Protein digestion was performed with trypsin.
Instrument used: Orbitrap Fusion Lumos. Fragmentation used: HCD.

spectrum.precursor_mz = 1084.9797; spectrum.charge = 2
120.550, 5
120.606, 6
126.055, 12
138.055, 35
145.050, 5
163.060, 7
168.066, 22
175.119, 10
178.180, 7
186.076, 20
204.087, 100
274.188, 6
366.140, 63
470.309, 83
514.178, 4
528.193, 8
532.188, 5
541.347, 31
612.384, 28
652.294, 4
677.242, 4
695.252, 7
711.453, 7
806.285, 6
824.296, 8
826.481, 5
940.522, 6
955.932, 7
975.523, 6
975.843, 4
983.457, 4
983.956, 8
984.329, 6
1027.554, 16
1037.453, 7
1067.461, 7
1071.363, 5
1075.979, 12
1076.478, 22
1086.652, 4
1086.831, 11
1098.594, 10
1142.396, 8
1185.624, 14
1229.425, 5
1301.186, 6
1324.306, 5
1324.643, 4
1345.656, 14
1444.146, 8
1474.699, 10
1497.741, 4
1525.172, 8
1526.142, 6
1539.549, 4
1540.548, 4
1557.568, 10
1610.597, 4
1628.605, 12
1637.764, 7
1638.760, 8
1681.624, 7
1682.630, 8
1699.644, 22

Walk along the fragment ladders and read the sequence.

Neutral mass 2167.945 Da (precursor m/z 1084.9797, 2+).

y series (read from the C-terminus; start 19.018, water plus a proton):
y1 175.119: +156.101 = R
y2 274.188: +99.069 = V
y4 470.309: +196.121 = a gap (could be P + V, in either order)
y5 541.347: +71.038 = A
y6 612.384: +71.037 = A
y7 711.453: +99.069 = V
y8 826.481: +115.028 = D
y9 940.522: +114.041 = N
y10 1027.554: +87.032 = S
y11 1098.594: +71.040 = A
y12 1185.624: +87.030 = S
y13 1345.656: +160.032 = C(+57.02)
y14 1474.699: +129.043 = E
y15 1637.764: +163.065 = Y
Last y ion to whole peptide (MH+): 531.19 = an open gap

From the N-terminus, the b series, with one proton (1.007) as its origin:
b ion 532.188: +531.181 = an open gap
b ion 695.252: +163.064 = Y
b ion 824.296: +129.044 = E
b ion 984.329: +160.033 = C(+57.02)
b ion 1071.363: +87.034 = S
b ion 1142.396: +71.033 = A
b ion 1229.425: +87.029 = S
b ion 1557.568: +328.143 = an open gap
b ion 1628.605: +71.037 = A
b ion 1699.644: +71.039 = A

Together the steps give <gap 531.181>YEC[+57.0215]SASNDVAA<gap 196.121>VR, with each open stretch written as its mass.

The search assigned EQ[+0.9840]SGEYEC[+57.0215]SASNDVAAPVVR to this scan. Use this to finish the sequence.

531.181: EQ[+0.9840]SGE, 531.181 by calculation
196.121: PV, 196.121 by calculation
Peptide mass: 2167.933 Da (calculated).

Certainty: secure
Fragment assignments: 175.119 (y1) | 274.188 (y2) | 470.309 (y4) | 514.178 (b5-H2O) | 532.188 (b5) | 541.347 (y5) | 612.384 (y6) | 677.242 (b6-H2O) | 695.252 (b6) | 711.453 (y7) | 806.285 (b7-H2O) | 824.296 (b7) | 826.481 (y8) | 940.522 (y9) | 955.932 (y18^2) | 984.329 (b8) | 1027.554 (y10) | 1071.363 (b9) | 1075.979 (precursor-H2O^2) | 1076.478 (precursor-H2O^2 13C) | 1098.594 (y11) | 1142.396 (b10) | 1185.624 (y12) | 1229.425 (b11) | 1345.656 (y13) | 1474.699 (y14) | 1539.549 (b14-H2O) | 1540.548 (b14-NH3) | 1557.568 (b14) | 1610.597 (b15-H2O) | 1628.605 (b15) | 1637.764 (y15) | 1638.760 (y15 13C) | 1681.624 (b16-H2O) | 1682.630 (b16-H2O 13C) | 1699.644 (b16)